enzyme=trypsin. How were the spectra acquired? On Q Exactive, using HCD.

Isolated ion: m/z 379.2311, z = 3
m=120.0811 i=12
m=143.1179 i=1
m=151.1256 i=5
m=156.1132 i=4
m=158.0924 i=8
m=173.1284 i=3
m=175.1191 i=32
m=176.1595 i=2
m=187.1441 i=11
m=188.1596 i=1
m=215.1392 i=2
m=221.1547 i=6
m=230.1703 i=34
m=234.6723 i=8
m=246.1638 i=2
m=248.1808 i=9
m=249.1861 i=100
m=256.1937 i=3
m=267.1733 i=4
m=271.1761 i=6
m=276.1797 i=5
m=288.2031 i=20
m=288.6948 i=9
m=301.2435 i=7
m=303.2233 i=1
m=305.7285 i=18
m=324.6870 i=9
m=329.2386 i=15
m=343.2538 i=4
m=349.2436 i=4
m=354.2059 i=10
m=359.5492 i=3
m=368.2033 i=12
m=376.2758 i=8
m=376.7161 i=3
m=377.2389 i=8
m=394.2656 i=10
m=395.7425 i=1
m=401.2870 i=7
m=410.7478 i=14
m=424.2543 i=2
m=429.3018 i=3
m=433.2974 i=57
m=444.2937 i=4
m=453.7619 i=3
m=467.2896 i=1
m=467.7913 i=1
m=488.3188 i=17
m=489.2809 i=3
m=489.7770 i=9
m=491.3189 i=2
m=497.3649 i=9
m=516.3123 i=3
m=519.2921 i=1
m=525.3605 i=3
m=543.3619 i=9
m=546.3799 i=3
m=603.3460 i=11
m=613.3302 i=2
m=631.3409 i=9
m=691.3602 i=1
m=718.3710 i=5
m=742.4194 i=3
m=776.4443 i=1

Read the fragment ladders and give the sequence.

Taking the precursor at m/z 379.2311 with its charge of 3+, we get a neutral mass of 1134.671 Da.

Stepping through the y ions from the C-terminus, beginning from water plus a proton (19.018):
y1 175.1191: +156.1013 = R
y2 288.2031: +113.0840 = L/I
y3 401.2870: +113.0839 = L/I
y4 488.3188: +87.0318 = S
y5 603.3460: +115.0272 = D
From the final y ion to the whole peptide (MH+): 532.33 = a mass that would fit F + R, after taking off the terminal +229.16

That gives (532.33 Da)DSLLR; these steps do not settle the rest. L = Leu or Ile.

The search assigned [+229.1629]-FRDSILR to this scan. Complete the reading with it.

[+229.1629]-FR weighs 532.332, for the gap of 532.33.
The peptide's calculated mass is 1134.671 Da.

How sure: 0.99
Peak assignments: 175.1191 = y1; 288.2031 = y2; 401.2870 = y3; 488.3188 = y4; 603.3460 = y5; 377.2389 = b1; 267.1733 = b2^2; 324.6870 = b3^2; 368.2033 = b4^2; 158.0924 = y1-NH3; 271.1761 = y2-NH3; 742.4194 = y6-NH3; 516.3123 = b2-NH3; 631.3409 = b3-NH3; 718.3710 = b4-NH3; 349.2436 = a1; 120.0811 = immonium F; 230.1703 = tag ion